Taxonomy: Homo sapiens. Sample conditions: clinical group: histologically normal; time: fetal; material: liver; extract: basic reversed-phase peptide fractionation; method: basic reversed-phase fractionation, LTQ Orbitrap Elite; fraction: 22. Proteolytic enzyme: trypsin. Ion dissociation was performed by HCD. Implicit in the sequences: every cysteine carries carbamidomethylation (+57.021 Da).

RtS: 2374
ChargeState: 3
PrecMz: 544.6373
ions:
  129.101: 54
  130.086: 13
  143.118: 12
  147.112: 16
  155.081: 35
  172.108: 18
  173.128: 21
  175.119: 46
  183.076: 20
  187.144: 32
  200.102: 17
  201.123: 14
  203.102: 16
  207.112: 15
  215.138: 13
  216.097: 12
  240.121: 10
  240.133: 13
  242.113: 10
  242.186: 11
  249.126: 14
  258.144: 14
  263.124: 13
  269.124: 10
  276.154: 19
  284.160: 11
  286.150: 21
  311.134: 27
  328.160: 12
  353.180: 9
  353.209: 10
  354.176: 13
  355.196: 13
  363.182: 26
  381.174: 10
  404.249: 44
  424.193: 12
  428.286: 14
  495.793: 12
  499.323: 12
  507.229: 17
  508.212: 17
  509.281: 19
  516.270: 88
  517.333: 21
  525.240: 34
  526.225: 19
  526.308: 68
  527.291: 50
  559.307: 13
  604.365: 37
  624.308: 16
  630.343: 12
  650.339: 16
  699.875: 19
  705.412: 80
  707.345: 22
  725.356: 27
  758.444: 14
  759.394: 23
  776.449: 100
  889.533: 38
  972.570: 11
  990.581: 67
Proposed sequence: QAQNTVTLATSIKEK (very high)
Mods: none
Bond coverage: 11 of 14
Taxon: Homo sapiens
Order not shown by the fragments: Q1-A2, N4-V6
Assignments:
129.101: y1-H2O
130.086: y1-NH3
147.112: y1
172.108: a2
173.128: internal TV-CO
183.076: b2-NH3
187.144: internal TL-CO
200.102: b2
201.123: internal TV
215.138: internal TL
216.097: internal NT
242.186: internal IK
258.144: y2-H2O
276.154: y2
311.134: b3-NH3
328.160: b3
353.209: y6^2
404.249: y3
424.193: b4-H2O
495.793: y9^2
499.323: y4-H2O
517.333: y4
525.240: b5-H2O
526.225: b5-NH3
604.365: y5
624.308: b6-H2O
705.412: y6
725.356: b7-H2O
758.444: y7-H2O
776.449: y7
889.533: y8
972.570: y9-H2O
990.581: y9